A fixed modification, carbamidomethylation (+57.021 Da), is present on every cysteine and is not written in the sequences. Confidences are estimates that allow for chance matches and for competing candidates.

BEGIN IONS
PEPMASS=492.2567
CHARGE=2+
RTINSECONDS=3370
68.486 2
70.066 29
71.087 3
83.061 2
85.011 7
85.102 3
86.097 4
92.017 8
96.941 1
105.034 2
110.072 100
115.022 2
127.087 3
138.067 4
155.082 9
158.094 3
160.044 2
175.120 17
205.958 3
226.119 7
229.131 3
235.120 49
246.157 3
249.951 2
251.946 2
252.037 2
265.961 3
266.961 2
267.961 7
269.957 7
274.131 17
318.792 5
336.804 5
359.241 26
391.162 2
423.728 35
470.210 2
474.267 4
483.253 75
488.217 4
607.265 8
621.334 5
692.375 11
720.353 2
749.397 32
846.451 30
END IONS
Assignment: HPGAFDIAR (99%)
Chemical formula: C44H66N14O12
Mass error: +0.4 ppm
Observed mass: 982.499 Da
Interpreted peaks:
P immonium	70.07
L/I immonium	86.10
H immonium	110.07
PG-CO internal	127.09
PG internal	155.08
y1-NH3	158.09
y1	175.12
PGA internal	226.12
y2-NH3	229.13
b2	235.12
y2	246.16
b3-H2O	274.13
y3	359.24
GAFD internal	391.16
y8^2	423.73
y4	474.27
p-H2O^2	483.25
PGAFD internal	488.22
b6-H2O	607.27
y5	621.33
y6	692.38
b7-H2O	720.35
y7	749.40
y8	846.45

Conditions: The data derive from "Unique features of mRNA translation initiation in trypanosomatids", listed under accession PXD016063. Species in the dataset: Leishmania tarentolae and Trypanosoma cruzi strain CL Brener. The protease used was trypsin. The data come from Q Exactive.